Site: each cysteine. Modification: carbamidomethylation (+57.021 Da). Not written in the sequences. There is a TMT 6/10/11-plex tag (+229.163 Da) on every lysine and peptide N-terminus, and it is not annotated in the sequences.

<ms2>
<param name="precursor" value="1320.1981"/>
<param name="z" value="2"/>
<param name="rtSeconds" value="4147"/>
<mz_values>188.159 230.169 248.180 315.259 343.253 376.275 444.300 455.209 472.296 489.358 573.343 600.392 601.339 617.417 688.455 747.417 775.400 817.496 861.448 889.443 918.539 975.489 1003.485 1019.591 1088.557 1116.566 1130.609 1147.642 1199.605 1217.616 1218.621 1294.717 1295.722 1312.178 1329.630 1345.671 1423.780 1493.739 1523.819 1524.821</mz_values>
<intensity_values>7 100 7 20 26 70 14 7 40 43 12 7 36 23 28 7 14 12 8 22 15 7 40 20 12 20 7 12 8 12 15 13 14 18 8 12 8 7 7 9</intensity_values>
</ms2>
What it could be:
1) LEESSNNLTQFQTTEAQLK (confidence 0.99)
Modified residues: only the fixed ones; Elemental formula: C108[13C]8H189N27[15N]2O40; Theoretical neutral mass: 2638.3856 Da; Mass error: -1.5 ppm; Explained intensity: 89%; Bond coverage: 17 of 18; Neutral mass: 2638.382 Da; Order not fixed by the main ion series: none
Assigned peaks:
230.169	tag ion
315.259	a1
343.253	b1
376.275	y1
444.300	a2
472.296	b2
489.358	y2
573.343	a3
600.392	y3-NH3
601.339	b3
617.417	y3
688.455	y4
775.400	b5
817.496	y5
861.448	a6
889.443	b6
918.539	y6
975.489	a7
1003.485	b7
1019.591	y7
1116.566	b8
1147.642	y8
1199.605	b9-H2O
1217.616	b9
1218.621	b9 13C
1294.717	y9
1295.722	y9 13C
1345.671	b10
1523.819	y11
1524.821	y11 13C

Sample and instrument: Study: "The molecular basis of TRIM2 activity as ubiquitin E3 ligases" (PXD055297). Species in the dataset: Homo sapiens and Mus musculus. Recorded for this sample: method: TMT isobaric labelling, high pH reversed-phase fractionation, nanoLC-MS/MS DDA; fraction: fraction 11. Proteolytic enzyme: trypsin. Fragmentation = HCD.